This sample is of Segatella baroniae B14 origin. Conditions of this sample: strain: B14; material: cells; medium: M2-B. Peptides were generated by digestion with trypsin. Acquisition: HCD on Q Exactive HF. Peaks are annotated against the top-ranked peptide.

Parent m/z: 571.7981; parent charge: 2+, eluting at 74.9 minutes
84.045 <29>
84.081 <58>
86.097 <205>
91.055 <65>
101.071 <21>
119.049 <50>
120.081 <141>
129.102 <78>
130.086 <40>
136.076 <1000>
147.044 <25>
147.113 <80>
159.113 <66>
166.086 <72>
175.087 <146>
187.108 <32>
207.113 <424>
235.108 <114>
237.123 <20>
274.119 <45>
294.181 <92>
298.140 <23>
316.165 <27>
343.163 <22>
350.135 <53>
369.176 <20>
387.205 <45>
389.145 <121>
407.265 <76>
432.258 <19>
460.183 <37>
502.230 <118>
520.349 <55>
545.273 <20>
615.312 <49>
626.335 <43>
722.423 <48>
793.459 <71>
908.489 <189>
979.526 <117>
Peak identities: {"136.076": "imm Y", "207.113": "a2", "86.097": "imm L/I", "908.489": "y7", "120.081": "imm F", "389.145": "internal DAW[Oxidation]", "502.230": "internal DAW[Oxidation]L", "979.526": "y8", "235.108": "b2", "294.181": "y2", "147.113": "y1", "129.102": "y1-H2O", "407.265": "y3", "793.459": "y6", "84.081": "imm K-NH3", "520.349": "y4", "350.135": "b3", "722.423": "y5", "387.205": "internal AW[Oxidation]L", "274.119": "internal AW[Oxidation]", "130.086": "y1-NH3", "460.183": "internal ADAW[Oxidation]", "316.165": "internal W[Oxidation]L"}
Candidate: YADAW[Oxidation]LLFK (probable)
Molecular formula: C57H79N11O14 | Precursor error: +0.7 ppm | Organism: Segatella baroniae | Residues the ladder does not order: none